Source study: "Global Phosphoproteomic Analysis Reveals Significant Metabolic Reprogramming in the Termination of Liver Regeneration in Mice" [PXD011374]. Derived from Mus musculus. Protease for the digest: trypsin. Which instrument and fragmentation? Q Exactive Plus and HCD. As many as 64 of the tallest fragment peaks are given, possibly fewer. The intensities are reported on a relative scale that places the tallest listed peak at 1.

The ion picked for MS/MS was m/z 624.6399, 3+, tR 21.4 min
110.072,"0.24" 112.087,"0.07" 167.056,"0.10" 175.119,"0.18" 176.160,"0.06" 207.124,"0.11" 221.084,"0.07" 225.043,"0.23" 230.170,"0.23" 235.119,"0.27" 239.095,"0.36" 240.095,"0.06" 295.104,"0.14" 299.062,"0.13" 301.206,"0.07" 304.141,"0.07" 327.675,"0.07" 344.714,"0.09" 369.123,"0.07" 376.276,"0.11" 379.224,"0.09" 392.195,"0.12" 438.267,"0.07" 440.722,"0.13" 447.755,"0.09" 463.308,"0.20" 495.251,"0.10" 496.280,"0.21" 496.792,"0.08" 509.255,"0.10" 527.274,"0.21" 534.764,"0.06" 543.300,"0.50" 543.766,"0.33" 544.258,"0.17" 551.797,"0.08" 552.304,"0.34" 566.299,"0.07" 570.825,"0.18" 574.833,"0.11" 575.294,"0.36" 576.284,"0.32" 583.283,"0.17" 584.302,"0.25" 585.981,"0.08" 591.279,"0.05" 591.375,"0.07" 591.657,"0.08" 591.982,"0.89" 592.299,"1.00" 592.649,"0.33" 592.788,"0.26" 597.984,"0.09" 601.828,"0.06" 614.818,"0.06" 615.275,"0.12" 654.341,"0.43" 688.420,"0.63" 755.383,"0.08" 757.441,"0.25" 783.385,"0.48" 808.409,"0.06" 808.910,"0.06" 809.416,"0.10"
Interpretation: (tmt)-AHTDEPHS(ph)PQSK(tmt) (confidence 99%)
Molecular formula: C71[13C]8H125N20[15N]2O28P; Theoretical neutral mass: 1870.8980 Da; Precursor error: -0.1 ppm; Bonds covered: 9 of 11; From protein: Zinc phosphodiesterase ELAC protein 2 (Elac2, Q80Y81); Protein's organism: Mus musculus; Observed mass: 1870.898 Da; Order not shown by the fragments: T3-D4, P9-Q10
Interpreted peaks: parent-H3PO4^3 at 591.982, y4 at 688.420, b5 at 783.385, b4 at 654.341, b8-H3PO4^2 at 543.766, int PH at 235.119, y5-H3PO4 at 757.441, imm. H at 110.072, whole tag at 230.170, y7-H3PO4^2 at 496.280, y2 at 463.308, b6^2 at 440.722, b5^2 at 392.195, y1 at 376.276, int PH-CO at 207.124, b7^2 at 509.255, y6-H3PO4^2 at 447.755, y5-H3PO4^2 at 379.224, y4^2 at 344.714, b4^2 at 327.675, b1 at 301.206, b2 at 438.267